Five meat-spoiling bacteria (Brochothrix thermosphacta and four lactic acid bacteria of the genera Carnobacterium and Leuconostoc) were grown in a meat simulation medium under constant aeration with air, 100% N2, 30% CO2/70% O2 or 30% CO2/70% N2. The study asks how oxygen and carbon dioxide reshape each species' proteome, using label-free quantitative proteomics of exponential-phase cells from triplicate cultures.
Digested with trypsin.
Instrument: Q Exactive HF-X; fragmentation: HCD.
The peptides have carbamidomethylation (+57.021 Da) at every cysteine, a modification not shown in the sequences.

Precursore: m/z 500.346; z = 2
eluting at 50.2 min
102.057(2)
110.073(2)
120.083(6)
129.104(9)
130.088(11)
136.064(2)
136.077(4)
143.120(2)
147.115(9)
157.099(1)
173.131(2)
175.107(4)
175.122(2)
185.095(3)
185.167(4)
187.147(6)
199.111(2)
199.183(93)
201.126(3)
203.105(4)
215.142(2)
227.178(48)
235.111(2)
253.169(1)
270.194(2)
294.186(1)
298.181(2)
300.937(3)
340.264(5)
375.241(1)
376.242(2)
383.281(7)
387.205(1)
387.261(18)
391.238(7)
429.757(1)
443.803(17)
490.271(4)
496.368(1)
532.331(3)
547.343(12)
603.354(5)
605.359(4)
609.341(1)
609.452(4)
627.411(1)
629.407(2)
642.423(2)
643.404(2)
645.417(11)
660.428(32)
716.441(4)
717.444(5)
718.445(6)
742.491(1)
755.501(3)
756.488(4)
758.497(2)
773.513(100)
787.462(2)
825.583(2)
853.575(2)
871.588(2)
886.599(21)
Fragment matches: Imm-F 120.08; y1-H2O 129.10; y1-NH3 130.09; y1 147.12; a2 199.18; b2 227.18; internal-IR 270.19; y2 294.19; b3 340.26; internal-LIR 383.28; y6^2 387.26; y3 391.24; y7^2 443.80; internal-LLIR 496.37; y4 547.34; b5 609.45; y5-NH3 643.40; y5 660.43; y6-NH3 756.49; y6 773.51; a7 825.58; b7 853.58; y7 886.60
Peptide call: LLLIRPFK, probability 99%
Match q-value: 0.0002
Residues the ladder does not order: none